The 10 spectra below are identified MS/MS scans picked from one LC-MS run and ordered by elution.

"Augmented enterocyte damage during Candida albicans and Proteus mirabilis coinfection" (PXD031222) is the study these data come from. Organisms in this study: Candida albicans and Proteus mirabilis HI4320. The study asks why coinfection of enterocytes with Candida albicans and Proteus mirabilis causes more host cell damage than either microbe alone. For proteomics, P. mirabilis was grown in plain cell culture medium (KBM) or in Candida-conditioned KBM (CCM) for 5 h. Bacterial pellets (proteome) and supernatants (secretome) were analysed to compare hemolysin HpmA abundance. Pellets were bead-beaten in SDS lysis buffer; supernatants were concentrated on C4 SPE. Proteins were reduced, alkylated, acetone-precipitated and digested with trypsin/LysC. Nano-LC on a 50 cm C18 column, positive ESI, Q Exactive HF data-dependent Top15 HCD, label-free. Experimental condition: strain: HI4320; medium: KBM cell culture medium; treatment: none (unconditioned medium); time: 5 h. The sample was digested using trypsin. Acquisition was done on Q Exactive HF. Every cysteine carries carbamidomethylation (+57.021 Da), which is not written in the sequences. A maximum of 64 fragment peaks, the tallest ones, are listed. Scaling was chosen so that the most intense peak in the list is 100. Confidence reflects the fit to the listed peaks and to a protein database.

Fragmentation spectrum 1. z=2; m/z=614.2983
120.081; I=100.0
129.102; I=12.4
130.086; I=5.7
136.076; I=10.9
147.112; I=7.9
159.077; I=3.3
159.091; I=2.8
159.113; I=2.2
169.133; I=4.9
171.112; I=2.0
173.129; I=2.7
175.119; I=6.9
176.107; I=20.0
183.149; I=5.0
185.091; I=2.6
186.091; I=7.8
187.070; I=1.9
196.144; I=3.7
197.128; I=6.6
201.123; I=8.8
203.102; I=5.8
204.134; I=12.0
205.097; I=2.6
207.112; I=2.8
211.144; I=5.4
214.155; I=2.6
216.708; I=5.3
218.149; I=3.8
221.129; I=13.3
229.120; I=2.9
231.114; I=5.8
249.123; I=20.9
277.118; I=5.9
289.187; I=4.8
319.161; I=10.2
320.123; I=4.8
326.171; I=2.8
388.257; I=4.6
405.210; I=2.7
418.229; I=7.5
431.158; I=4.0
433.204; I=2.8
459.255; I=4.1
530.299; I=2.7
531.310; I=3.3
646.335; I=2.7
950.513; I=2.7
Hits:
#1 FTEGFDIVDGK: 0.99
Annotated peaks:
147.112  y1
204.134  y2
319.161  y3
418.229  y4
531.310  y5
646.335  y6
249.123  b2
129.102  y1-H2O
130.086  y1-NH3
231.114  b2-H2O
221.129  a2
159.077  internal EG-CO
187.070  internal EG
201.123  internal DI-CO
205.097  internal GF
229.120  internal DI
320.123  internal GFD
433.204  internal GFDI
120.081  F immonium

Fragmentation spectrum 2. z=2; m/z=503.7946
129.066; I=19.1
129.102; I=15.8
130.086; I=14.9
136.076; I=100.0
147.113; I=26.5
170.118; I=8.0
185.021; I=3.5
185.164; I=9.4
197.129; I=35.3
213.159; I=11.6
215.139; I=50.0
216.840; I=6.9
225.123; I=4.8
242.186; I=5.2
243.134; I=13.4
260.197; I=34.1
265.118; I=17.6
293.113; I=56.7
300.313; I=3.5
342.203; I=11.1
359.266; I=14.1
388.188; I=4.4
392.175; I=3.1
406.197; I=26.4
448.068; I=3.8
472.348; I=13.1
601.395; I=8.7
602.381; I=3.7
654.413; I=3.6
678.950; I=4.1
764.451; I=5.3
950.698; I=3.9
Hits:
#1 EIYEIVLK: 0.99
Annotated peaks:
147.113  y1
260.197  y2
359.266  y3
472.348  y4
601.395  y5
764.451  y6
243.134  b2
406.197  b3
129.102  y1-H2O
130.086  y1-NH3
242.186  y2-H2O
225.123  b2-H2O
388.188  b3-H2O
215.139  a2
185.164  internal IV-CO
213.159  internal IV
265.118  internal YE-CO
293.113  internal YE
342.203  internal EIV
136.076  Y immonium

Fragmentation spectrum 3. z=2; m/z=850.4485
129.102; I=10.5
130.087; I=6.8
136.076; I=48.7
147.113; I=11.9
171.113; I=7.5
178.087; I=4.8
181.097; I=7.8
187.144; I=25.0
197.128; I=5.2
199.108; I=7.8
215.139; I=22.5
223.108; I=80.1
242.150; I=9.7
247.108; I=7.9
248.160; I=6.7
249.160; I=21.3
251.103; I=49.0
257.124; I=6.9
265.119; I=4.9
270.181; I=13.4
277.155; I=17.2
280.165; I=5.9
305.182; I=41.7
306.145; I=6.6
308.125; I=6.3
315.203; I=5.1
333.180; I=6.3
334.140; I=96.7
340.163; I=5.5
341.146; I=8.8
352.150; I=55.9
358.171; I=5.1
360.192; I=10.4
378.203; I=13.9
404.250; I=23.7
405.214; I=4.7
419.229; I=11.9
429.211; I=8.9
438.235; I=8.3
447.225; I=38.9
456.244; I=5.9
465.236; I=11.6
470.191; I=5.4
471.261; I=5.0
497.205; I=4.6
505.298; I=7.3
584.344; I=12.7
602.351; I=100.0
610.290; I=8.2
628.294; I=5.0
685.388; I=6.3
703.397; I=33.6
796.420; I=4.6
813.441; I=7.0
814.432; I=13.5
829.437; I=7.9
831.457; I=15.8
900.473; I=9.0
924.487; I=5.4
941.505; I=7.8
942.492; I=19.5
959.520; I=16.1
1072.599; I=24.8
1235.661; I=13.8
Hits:
#1 SYTLYLQQTPTVGTK: 0.99
Annotated peaks:
147.113  y1
248.160  y2
305.182  y3
404.250  y4
505.298  y5
602.351  y6
703.397  y7
831.457  y8
959.520  y9
1072.599  y10
1235.661  y11
251.103  b2
352.150  b3
465.236  b4
628.294  b5
129.102  y1-H2O
130.087  y1-NH3
584.344  y6-H2O
685.388  y7-H2O
813.441  y8-H2O
814.432  y8-NH3
941.505  y9-H2O
942.492  y9-NH3
471.261  y9-H2O 2+
334.140  b3-H2O
447.225  b4-H2O
610.290  b5-H2O
223.108  a2
171.113  internal TP-CO
181.097  internal TP-H2O
187.144  internal TL-CO
197.128  internal TL-H2O
199.108  internal TP
215.139  internal TL
242.150  internal LQ
247.108  internal YT-H2O
249.160  internal LY-CO
257.124  internal QQ
265.119  internal YT
277.155  internal LY
340.163  internal QQT-H2O
358.171  internal QQT
360.192  internal YTL-H2O
378.203  internal YTL
405.214  internal YLQ
456.244  internal PTVGT
136.076  Y immonium

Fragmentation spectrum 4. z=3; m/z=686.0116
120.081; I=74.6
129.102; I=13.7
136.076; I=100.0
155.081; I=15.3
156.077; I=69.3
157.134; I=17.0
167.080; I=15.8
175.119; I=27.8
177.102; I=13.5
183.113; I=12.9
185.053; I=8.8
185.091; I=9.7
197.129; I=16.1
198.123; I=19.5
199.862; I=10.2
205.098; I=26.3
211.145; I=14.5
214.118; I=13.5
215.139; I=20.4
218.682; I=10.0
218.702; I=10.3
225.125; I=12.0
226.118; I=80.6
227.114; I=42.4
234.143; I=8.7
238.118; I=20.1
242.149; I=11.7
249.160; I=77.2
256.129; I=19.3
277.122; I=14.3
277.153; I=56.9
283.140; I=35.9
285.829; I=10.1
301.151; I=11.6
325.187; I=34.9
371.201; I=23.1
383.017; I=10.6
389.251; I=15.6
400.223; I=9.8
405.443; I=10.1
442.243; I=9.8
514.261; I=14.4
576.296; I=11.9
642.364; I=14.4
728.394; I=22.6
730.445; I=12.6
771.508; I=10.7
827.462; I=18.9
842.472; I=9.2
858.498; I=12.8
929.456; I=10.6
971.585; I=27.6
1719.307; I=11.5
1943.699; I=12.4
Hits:
#1 IYLAPSAFEAGFM(+15.99)SIAHSK: 0.90
Annotated peaks:
234.143  y2
371.201  y3
442.243  y4
642.364  y6
277.153  b2
129.102  y1-H2O
177.102  y3-H2O 2+
249.160  a2
238.118  internal APS-H2O
256.129  internal APS
120.081  F immonium
136.076  Y immonium

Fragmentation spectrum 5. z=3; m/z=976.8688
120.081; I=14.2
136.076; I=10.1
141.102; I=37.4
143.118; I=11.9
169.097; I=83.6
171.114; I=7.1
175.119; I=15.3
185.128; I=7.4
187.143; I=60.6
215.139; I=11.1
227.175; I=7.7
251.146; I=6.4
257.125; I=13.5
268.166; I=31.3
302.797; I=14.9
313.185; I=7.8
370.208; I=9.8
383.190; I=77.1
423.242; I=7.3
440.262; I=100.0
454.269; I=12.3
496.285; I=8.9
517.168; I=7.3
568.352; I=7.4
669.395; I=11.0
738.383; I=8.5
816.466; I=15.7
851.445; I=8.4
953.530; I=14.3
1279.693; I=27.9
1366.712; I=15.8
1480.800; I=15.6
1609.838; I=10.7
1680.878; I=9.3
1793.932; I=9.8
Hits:
#1 TLPAVDVGAQLALAELSPTQHFTKPPAR: 0.90
Annotated peaks:
175.119  y1
440.262  y4
568.352  y5
669.395  y6
816.466  y7
953.530  y8
1279.693  y11
1366.712  y12
215.139  b2
423.242  y4-NH3
187.143  a2
141.102  internal PA-CO
143.118  internal AV-CO
169.097  internal PA
171.114  internal AV
185.128  internal LA
257.125  internal GAQ
268.166  internal PAV
313.185  internal AQL
370.208  internal GAQL
383.190  internal PAVD
120.081  F immonium

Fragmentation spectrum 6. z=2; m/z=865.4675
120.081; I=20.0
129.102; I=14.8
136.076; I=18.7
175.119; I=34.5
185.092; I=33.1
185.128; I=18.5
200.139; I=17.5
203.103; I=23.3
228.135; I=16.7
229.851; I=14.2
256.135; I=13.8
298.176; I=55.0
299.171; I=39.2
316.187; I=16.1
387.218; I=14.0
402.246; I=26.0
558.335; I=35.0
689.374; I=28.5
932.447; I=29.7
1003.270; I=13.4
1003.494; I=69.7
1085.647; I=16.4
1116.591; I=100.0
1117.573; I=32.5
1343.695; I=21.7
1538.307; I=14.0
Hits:
#1 TTLANIIANEMGVNLR: 0.99
Annotated peaks:
175.119  y1
402.246  y3
558.335  y5
689.374  y6
932.447  y8
1003.494  y9
1116.591  y10
1343.695  y12
203.103  b2
316.187  b3
387.218  b4
185.092  b2-H2O
298.176  b3-H2O
185.128  internal LA
200.139  internal NI-CO
228.135  internal NI
299.171  internal LAN

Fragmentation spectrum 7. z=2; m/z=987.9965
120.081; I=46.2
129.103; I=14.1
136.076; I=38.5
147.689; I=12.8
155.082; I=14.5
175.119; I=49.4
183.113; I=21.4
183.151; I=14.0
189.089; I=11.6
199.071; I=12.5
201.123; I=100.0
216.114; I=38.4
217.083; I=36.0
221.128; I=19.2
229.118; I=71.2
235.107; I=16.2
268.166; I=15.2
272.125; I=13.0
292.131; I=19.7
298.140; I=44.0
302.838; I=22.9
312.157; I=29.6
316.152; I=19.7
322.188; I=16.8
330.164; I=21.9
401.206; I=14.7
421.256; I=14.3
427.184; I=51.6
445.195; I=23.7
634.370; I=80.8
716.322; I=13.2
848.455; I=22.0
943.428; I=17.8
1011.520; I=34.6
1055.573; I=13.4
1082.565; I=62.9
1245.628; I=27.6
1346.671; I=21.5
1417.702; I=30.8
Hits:
#1 DLSEIATYAYVDNVVFR: 0.99
Annotated peaks:
175.119  y1
322.188  y2
421.256  y3
634.370  y5
848.455  y7
1011.520  y8
1082.565  y9
1245.628  y10
1346.671  y11
1417.702  y12
229.118  b2
316.152  b3
445.195  b4
298.140  b3-H2O
427.184  b4-H2O
201.123  a2
189.089  internal SE-CO
199.071  internal SE-H2O
217.083  internal SE
235.107  internal YA
312.157  internal LSE-H2O
330.164  internal LSE
401.206  internal SEIA
120.081  F immonium
136.076  Y immonium

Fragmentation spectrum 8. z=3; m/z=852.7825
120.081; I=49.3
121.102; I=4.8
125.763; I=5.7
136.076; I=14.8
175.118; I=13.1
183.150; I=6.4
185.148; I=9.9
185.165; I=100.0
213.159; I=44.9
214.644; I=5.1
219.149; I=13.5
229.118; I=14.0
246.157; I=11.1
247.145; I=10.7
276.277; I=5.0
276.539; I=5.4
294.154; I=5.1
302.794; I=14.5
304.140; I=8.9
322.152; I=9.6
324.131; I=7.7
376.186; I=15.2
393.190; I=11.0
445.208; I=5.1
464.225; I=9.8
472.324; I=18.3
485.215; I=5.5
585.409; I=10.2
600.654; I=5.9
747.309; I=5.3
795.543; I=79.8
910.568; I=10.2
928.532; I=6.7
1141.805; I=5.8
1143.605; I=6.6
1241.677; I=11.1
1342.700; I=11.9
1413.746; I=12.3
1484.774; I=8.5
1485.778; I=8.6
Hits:
#1 LVLDFYPSHAATSEDDPLLALLR: 0.90
Annotated peaks:
175.118  y1
472.324  y4
585.409  y5
795.543  y7
910.568  y8
1241.677  y11
1342.700  y12
1413.746  y13
1484.774  y14
213.159  b2
1143.605  b10
185.165  a2
229.118  internal LD
304.140  internal PSH-H2O
322.152  internal PSH
376.186  internal LDF
393.190  internal PSHA
464.225  internal PSHAA
485.215  internal YPSH
120.081  F immonium
136.076  Y immonium
1485.778  y14 isotope

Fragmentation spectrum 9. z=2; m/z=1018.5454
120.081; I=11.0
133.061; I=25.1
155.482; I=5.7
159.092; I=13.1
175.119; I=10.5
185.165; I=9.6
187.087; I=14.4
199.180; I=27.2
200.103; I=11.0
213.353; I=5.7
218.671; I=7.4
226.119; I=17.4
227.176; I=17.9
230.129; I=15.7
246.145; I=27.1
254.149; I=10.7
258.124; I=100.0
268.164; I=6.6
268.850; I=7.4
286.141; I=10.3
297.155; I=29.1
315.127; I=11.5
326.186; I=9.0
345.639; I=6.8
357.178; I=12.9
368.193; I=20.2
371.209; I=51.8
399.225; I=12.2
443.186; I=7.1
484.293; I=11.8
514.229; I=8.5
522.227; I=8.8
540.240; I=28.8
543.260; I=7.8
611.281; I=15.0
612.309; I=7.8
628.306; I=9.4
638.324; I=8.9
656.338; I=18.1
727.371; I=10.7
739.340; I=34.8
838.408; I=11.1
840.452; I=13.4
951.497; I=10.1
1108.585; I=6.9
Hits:
#1 AWLIGDIAPQAAGDAQVIIN: 0.90
Annotated peaks:
133.061  y1
246.145  y2
258.124  b2
371.209  b3
484.293  b4
656.338  b6
840.452  b8
638.324  b6-H2O
230.129  a2
200.103  internal AAG
286.141  internal IGD
297.155  internal APQ
315.127  internal DAQ
357.178  internal GDIA
368.193  internal APQA
399.225  internal LIGD
540.240  internal PQAAGD
159.092  W immonium

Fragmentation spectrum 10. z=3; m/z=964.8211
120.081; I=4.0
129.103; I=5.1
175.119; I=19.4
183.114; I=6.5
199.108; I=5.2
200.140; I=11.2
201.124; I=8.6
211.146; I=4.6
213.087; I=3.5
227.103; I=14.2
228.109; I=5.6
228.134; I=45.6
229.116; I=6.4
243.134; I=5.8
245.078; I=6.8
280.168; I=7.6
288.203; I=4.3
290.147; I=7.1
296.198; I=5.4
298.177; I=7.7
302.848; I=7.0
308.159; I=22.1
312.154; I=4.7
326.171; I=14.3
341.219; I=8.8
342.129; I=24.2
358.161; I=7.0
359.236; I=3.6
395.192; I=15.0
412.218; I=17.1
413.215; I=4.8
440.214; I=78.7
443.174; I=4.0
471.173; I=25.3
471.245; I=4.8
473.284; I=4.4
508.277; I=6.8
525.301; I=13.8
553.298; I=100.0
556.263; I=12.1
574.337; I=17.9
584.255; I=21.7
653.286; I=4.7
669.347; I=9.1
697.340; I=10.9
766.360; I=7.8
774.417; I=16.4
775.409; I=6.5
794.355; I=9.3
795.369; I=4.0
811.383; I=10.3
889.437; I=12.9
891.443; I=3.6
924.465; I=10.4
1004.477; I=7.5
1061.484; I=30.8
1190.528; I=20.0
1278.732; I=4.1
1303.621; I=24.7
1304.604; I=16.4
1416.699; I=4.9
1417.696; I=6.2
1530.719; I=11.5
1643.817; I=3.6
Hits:
#1 (-17.03)-QTINLIPEDELLNILEGDDAETNALR: 0.99
Annotated peaks:
175.119  y1
288.203  y2
359.236  y3
473.284  y4
574.337  y5
774.417  y7
889.437  y8
1004.477  y9
1061.484  y10
1190.528  y11
1303.621  y12
1416.699  y13
1643.817  y15
213.087  b2
326.171  b3
440.214  b4
553.298  b5
308.159  b3-H2O
298.177  a3
412.218  a4
525.301  a5
199.108  internal PE-CO
200.140  internal IN-CO
211.146  internal IP
227.103  internal PE
228.134  internal IN
243.134  internal EL
245.078  internal ED
341.219  internal INL
342.129  internal PED
358.161  internal DEL
471.173  internal PEDE
471.245  internal DELL
584.255  internal PEDEL
697.340  internal PEDELL
1417.696  y13 isotope